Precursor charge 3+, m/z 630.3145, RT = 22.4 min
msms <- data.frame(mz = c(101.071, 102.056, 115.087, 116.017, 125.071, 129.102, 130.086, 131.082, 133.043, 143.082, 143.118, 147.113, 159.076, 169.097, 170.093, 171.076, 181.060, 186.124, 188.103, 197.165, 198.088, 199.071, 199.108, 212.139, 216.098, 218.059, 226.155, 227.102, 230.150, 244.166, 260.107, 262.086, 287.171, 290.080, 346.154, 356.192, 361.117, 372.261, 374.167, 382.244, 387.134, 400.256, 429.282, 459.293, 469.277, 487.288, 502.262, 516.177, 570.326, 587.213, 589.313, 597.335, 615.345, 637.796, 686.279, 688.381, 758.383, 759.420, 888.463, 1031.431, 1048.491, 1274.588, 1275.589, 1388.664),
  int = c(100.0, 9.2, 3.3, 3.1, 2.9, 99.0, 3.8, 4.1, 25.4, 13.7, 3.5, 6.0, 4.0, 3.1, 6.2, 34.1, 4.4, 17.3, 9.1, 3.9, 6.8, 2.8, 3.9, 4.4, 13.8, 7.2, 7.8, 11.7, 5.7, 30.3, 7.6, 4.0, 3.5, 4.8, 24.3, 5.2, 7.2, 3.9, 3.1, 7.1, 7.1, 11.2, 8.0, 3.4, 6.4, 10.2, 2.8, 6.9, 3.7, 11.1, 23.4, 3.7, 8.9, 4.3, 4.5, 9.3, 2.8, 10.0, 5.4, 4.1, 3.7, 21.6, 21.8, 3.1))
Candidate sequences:
  (+57.02)-ASGTKLPEC(+57.02)EAVC(+57.02)GKPK - 0.65
Observed mass: 1887.922 Da
Explained peaks: a1 (101.07), y1-H2O (129.10), y2 (244.17), immonium C(cam) (133.04), int C(+57.02)GK (346.15), y5 (589.31), y11 isotope (1275.59), y11 (1274.59), b2 (216.10), int GTKL (400.26), int PEC(+57.02)EA (587.21), y7 (759.42), y6 (688.38), immonium E (102.06), a2 (188.10), b6 (615.35), y4 (429.28), y2-H2O (226.16), int C(+57.02)EA (361.12), int PEC(+57.02) (387.13), int PEC(+57.02)E (516.18), b2-H2O (198.09), y1 (147.11), y8 (888.46), int PEC(+57.02)EAV (686.28), y11^2 (637.80), y3 (372.26), y1-NH3 (130.09), b6-H2O (597.34), y9 (1048.49), int GTK (287.17), b4 (374.17), b5 (502.26), y13^2 (758.38)

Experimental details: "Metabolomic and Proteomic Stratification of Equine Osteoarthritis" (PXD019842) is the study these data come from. Organism of origin: Equus caballus. Sample conditions: material: synovial fluid; extract: native (no depletion). The proteins had been digested by trypsin. Instrument for these spectra: Q Exactive.